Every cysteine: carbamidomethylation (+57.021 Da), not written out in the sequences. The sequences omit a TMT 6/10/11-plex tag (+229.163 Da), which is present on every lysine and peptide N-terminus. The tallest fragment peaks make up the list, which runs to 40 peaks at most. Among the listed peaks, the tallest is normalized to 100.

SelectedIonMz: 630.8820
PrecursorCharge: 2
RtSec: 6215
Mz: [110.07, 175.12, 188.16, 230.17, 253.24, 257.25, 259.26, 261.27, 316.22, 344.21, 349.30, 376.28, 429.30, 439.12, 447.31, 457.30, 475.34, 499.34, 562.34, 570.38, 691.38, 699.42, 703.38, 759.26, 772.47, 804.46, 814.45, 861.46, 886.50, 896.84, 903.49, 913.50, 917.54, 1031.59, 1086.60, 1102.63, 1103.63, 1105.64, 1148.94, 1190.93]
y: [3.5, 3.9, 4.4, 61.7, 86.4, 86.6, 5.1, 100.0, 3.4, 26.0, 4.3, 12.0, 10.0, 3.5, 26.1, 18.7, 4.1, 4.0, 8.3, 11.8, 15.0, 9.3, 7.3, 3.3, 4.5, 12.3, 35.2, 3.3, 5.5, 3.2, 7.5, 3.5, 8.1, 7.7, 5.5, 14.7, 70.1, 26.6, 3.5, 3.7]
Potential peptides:
1. NLLEDAK	high, 99%
Theoretical neutral mass: 1259.7491 Da
Mass error: +0.3 ppm
Intensity explained: 35%
Bond coverage: 6 of 6
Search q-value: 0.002
Species: Mytilus galloprovincialis
Measured neutral mass: 1259.749 Da
Fragment annotation: intact tag 230.17; a1+ 316.22; b1+ 344.21; y1+ 376.28; a2+ 429.30; y2+ 447.31; b2+ 457.30; y3+ 562.34; b3+ 570.38; y4+ 691.38; b4+ 699.42; y5+ 804.46; b5+ 814.45; y6+ 917.54

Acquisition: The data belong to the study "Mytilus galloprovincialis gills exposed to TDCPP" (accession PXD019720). Material from Mytilus galloprovincialis was analysed. The sample: run type: fraction series; material: gills; mixed conditions: control, solvent control (acetone) and TDCPP 10 µg/L at 7 and 28 days; extract: high pH reversed-phase peptide fraction; fraction: fraction 4. Enzyme: trypsin. The data come from LTQ Orbitrap Elite.